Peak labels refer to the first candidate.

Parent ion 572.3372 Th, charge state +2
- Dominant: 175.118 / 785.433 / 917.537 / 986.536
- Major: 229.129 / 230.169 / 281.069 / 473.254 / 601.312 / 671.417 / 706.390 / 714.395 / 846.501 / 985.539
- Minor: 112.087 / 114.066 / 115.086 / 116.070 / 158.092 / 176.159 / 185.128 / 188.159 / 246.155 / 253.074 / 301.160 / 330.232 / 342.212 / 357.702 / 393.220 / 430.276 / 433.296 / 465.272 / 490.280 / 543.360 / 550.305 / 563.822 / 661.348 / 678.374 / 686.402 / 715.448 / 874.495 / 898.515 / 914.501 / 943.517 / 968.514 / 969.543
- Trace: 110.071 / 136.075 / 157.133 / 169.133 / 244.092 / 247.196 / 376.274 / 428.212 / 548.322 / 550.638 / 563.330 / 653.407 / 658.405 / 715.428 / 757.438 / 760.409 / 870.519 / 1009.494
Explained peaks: [(112.087, "imm(R-NH3)"), (157.133, "internal-IA-CO"), (158.092, "y1-NH3"), (175.118, "y1"), (185.128, "internal-IA"), (229.129, "y2-NH3"), (230.169, "whole tag"), (244.092, "internal-DQ"), (246.155, "y2"), (330.232, "a1"), (342.212, "y3-NH3"), (428.212, "internal-DQIA"), (430.276, "y4"), (473.254, "b2"), (543.360, "y5"), (563.330, "parent-H2O²⁺"), (563.822, "parent-NH3²⁺"), (601.312, "b3"), (671.417, "y6"), (686.402, "a4"), (714.395, "b4"), (757.438, "a5"), (785.433, "b5"), (870.519, "a6"), (898.515, "b6")]
Rank 1: (tmt)-QDQIAIAR - almost certain, 98%
Molecular formula: C46[13C]4H87N14[15N]O15; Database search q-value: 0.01; Precursor neutral mass: 1142.660 Da

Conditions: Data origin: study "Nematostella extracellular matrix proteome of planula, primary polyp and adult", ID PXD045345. Species of origin: Nematostella vectensis. The proteins had been digested by trypsin. MS/MS acquired on Q Exactive.